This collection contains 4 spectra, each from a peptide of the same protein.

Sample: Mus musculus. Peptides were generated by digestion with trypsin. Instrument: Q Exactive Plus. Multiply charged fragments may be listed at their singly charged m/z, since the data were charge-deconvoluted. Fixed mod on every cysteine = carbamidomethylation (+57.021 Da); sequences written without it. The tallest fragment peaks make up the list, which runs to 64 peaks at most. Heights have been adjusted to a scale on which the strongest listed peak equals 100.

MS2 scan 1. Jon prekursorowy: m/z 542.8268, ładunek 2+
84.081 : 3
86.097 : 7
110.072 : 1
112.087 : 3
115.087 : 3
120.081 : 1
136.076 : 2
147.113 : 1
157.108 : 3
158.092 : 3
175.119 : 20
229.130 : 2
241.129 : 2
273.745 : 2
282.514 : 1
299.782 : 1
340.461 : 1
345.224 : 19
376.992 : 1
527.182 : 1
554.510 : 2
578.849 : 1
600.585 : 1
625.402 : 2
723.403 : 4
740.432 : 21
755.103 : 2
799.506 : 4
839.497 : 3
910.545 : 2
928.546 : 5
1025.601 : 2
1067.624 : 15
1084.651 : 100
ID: REILLDVAR - 99%
Assigned peaks:
175.119,y1
345.224,y3
799.506,y7
928.546,y8
625.402,b5
740.432,b6
839.497,b7
910.545,b8
157.108,y1-H2O
158.092,y1-NH3
229.130,y2-NH3
723.403,b6-NH3
1084.651,precursor
86.097,imm. L/I
112.087,imm. R-NH3

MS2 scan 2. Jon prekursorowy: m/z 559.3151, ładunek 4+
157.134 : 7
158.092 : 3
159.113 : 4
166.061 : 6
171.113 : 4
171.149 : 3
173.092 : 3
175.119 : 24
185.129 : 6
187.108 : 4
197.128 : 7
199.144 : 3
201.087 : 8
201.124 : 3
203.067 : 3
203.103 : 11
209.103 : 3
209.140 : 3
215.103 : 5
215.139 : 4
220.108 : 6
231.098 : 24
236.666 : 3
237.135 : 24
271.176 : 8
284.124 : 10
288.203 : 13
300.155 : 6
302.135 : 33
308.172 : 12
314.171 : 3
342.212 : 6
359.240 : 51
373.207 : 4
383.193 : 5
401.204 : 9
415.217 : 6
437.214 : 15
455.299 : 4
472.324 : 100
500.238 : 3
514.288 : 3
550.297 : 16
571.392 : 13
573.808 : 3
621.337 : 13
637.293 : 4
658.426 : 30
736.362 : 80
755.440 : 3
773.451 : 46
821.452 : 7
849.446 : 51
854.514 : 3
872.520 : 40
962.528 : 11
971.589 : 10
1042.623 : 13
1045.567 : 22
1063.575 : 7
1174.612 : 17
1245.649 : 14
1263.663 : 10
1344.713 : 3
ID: VHAELADILTEAVVDSVLAIR - 99%
Assigned peaks:
175.119,y1
288.203,y2
359.240,y3
472.324,y4
236.666,y4²⁺
571.392,y5
658.426,y6
773.451,y7
872.520,y8
971.589,y9
1042.623,y10
237.135,b2
308.172,b3
437.214,b4
550.297,b5
621.337,b6
736.362,b7
849.446,b8
962.528,b9
1063.575,b10
1263.663,b12
158.092,y1-NH3
271.176,y2-NH3
342.212,y3-NH3
455.299,y4-NH3
755.440,y7-H2O
854.514,y8-H2O
1045.567,b10-H2O
1174.612,b11-H2O
1245.649,b12-H2O
1344.713,b13-H2O
209.140,a2
821.452,a8
157.134,internal LA-CO
159.113,internal SV-CO
171.113,internal AV
171.149,internal VV-CO
173.092,internal AE-CO
185.129,internal LA
187.108,internal SV
197.128,internal LT-H2O
199.144,internal VV
201.087,internal AE
203.067,internal DS
203.103,internal TE-CO
209.103,internal HA
215.103,internal VD
215.139,internal LT
231.098,internal TE
284.124,internal TEA-H2O
300.155,internal LAD
302.135,internal TEA
314.171,internal AEL
401.204,internal TEAV
415.217,internal LTEA

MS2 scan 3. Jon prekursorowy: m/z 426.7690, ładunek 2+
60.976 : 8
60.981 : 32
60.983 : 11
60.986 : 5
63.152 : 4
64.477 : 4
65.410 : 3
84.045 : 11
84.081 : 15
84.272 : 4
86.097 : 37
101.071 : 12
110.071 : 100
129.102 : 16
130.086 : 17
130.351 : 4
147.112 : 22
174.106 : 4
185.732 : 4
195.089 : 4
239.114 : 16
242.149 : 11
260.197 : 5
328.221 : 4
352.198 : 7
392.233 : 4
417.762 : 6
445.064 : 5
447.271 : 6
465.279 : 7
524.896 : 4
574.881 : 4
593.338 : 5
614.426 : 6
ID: HTLIQIK - 95%
Assigned peaks:
147.112,y1
260.197,y2
614.426,y5
239.114,b2
352.198,b3
465.279,b4
593.338,b5
129.102,y1-H2O
130.086,y1-NH3
447.271,b4-H2O
417.762,precursor-H2O²⁺
242.149,internal IQ
328.221,internal TLI
84.045,imm. Q-NH3
84.081,imm. K-NH3
86.097,imm. L/I
101.071,imm. Q
110.071,imm. H

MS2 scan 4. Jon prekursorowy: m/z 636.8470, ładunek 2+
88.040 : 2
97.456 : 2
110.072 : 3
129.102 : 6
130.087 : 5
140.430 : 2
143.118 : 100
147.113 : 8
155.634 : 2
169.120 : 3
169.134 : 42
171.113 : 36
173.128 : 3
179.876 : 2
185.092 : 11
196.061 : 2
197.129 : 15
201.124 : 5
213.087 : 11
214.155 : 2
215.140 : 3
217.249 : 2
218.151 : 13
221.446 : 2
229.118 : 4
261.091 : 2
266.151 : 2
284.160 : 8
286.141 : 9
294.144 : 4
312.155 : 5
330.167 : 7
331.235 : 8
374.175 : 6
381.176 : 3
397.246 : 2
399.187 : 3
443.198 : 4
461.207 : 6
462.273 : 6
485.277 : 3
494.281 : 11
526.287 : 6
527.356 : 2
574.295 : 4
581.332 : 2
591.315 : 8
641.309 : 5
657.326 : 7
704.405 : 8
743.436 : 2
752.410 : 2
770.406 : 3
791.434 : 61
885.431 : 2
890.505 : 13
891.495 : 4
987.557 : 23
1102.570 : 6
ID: GIDPVSLEMLAK - 99%
Assigned peaks:
147.113,y1
218.151,y2
331.235,y3
462.273,y4
591.315,y5
704.405,y6
791.434,y7
890.505,y8
987.557,y9
494.281,y9²⁺
1102.570,y10
171.113,b2
286.141,b3
129.102,y1-H2O
130.087,y1-NH3
201.124,y2-NH3
574.295,y5-NH3
485.277,y9-H2O²⁺
143.118,a2
169.134,internal PV-CO
185.092,internal DP-CO
197.129,internal PV
213.087,internal DP
229.118,internal ID
261.091,internal EM
266.151,internal PVS-H2O
284.160,internal PVS
312.155,internal DPV
330.167,internal SLE
374.175,internal LEM
397.246,internal PVSL
399.187,internal DPVS
461.207,internal SLEM
526.287,internal PVSLE
657.326,internal PVSLEM
88.040,imm. D

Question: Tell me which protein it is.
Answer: T-complex protein 1 subunit zeta-2 (Cct6b, Q61390).

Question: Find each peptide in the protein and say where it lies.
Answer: REILLDVAR (145-153), VHAELADILTEAVVDSVLAIR (160-180), GIDPVSLEMLAK (296-307), HTLIQIK (382-388).

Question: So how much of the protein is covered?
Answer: That is 49 of 531 residues, so 9%.